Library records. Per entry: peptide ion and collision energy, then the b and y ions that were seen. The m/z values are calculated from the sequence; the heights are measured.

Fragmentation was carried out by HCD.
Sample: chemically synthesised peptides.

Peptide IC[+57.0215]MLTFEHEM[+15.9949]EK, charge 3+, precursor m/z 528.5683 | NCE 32
147.113,32% <y1> | 274.122,90% <b2> | 276.155,12% <y2> | 345.150,16% <y5^2+> | 405.162,66% <b3> |
409.671,6% <y6^2+> | 423.191,26% <y3> | 483.205,31% <y7^2+> | 518.247,2% <b4> | 533.729,82% <y8^2+> |
552.233,33% <y4> | 581.257,16% <b9^2+> | 590.271,80% <y9^2+> | 655.791,96% <y10^2+> | 689.292,60% <y5> |
735.807,100% <y11^2+> | 818.335,42% <y6> | 965.403,59% <y7> | 1066.451,87% <y8> | 1161.507,8% <b9> |
1179.535,41% <y9> | 1310.576,2% <y10>

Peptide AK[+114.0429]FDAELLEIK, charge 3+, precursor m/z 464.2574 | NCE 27
147.113,13% <y1> | 251.665,6% <y4^2+> | 260.197,40% <y2> | 288.642,5% <b4^2+> | 308.207,13% <y5^2+> |
314.182,14% <b2> | 324.161,4% <b5^2+> | 388.682,3% <b6^2+> | 389.239,28% <y3> | 461.251,7% <b3> |
502.324,100% <y4> | 539.295,2% <y9^2+> | 576.278,26% <b4> | 615.408,84% <y5> | 647.315,50% <b5> |
744.450,22% <y6> | 776.357,58% <b6> | 815.487,9% <y7> | 889.441,13% <b7> | 930.514,4% <y8> |
1077.583,1% <y9>

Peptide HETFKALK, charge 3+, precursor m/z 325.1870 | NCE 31
147.113,72% <y1> | 166.121,3% <y3^2+> | 260.197,37% <y2> | 267.109,100% <b2> | 303.702,3% <y5^2+> |
331.234,57% <y3> | 357.682,25% <b6^2+> | 368.156,59% <b3> | 414.224,4% <b7^2+> | 459.329,16% <y4> |
515.225,18% <b4> | 606.397,4% <y5> | 643.320,7% <b5> | 714.357,3% <b6>